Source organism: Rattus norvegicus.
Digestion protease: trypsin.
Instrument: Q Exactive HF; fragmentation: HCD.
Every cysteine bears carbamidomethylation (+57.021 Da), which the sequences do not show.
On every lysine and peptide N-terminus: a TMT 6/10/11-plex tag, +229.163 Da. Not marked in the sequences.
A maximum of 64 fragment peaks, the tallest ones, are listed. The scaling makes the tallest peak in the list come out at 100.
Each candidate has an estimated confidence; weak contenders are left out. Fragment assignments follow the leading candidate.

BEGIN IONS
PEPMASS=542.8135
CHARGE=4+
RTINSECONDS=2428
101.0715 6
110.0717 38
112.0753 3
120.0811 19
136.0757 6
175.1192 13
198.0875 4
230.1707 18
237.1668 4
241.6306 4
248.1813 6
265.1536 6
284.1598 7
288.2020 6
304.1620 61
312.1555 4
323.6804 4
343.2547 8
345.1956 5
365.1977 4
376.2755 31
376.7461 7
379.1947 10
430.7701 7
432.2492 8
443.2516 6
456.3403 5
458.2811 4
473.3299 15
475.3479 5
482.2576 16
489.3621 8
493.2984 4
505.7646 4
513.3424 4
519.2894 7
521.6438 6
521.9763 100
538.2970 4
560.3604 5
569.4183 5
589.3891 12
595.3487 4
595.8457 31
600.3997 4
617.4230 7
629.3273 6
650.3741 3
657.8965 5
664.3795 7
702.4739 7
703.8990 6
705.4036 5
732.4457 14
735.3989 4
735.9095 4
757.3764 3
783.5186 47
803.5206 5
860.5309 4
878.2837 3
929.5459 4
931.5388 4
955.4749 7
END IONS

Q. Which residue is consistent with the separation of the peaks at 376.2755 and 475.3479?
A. Between the peaks lies a gap of 99.0724, matching valine (V), for which the residue mass is 99.0684.

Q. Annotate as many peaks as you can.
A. 376.2755: y1 +K | 475.3479: y2 +V | 589.3891: y3 +N | 702.4739: y4 +L | 803.5206: y5 +T | 345.1956: b1 +D | 482.2576: b2 +H | 241.6306: b2++ | 629.3273: b3 +F | 757.3764: b4 +Q | 379.1947: b4++ | 505.7646: b7-H2O++ | 101.0715: Q immonium | 110.0717: H immonium | 120.0811: F immonium | 230.1707: tag ion

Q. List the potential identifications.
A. DHFQLGTLSHTLNVK (99%)

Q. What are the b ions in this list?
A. b1, b2, b3 and b4.

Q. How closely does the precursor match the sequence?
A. By calculation the m/z is 542.8112, which means an error of +4.3 ppm.

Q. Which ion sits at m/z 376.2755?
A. That peak, m/z 376.2755, is y1: the last residue (K), charge 1+.